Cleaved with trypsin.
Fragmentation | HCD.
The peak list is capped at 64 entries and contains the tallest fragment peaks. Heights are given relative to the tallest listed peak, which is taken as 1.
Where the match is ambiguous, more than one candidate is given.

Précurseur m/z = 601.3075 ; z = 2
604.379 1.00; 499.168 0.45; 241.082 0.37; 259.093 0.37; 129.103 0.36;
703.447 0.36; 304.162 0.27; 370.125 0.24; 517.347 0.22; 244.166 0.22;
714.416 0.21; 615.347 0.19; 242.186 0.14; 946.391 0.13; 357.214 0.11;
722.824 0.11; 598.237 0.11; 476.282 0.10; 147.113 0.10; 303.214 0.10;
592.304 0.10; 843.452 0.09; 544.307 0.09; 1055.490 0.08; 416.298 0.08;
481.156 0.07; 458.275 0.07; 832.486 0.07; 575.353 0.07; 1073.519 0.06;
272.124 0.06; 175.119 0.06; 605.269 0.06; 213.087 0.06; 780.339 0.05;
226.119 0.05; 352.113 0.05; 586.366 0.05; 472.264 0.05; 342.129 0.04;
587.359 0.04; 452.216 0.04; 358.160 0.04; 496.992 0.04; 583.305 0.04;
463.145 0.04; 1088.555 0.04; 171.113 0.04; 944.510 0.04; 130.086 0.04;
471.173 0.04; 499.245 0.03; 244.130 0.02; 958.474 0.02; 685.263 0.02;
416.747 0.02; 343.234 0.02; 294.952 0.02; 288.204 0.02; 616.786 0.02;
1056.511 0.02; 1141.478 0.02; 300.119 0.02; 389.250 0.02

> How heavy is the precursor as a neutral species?
1200.600 Da, found by subtracting 1.00728 from the m/z and multiplying the difference by 2.

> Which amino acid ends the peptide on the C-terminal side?
Lysine, written K.

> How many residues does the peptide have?
Number of residues: 10.

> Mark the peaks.
y1	147.113
y2	303.214
y3	416.298
y4	517.347
y5	604.379
y6	703.447
y7	832.486
y7^2+	416.747
b2	241.082
b3	370.125
b4	499.168
b5	598.237
b6	685.263
y1-H2O	129.103
y1-NH3	130.086
y5-H2O	586.366
y8-NH3	944.510
y8-H2O^2+	472.264
b3-H2O	352.113
b4-H2O	481.156
a2	213.087
a3	342.129
a4	471.173
precursor-H2O^2+	592.304
int. EE	259.093
int. EEV	358.160
int. STLR	458.275

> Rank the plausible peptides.
[Gln->pyro-Glu]-QEEEVSTLRK [firm, 99%]

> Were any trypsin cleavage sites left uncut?
1 missed: after R9.

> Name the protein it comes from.
Max-like protein X (MLX, Q9UH92), residues 194 to 203.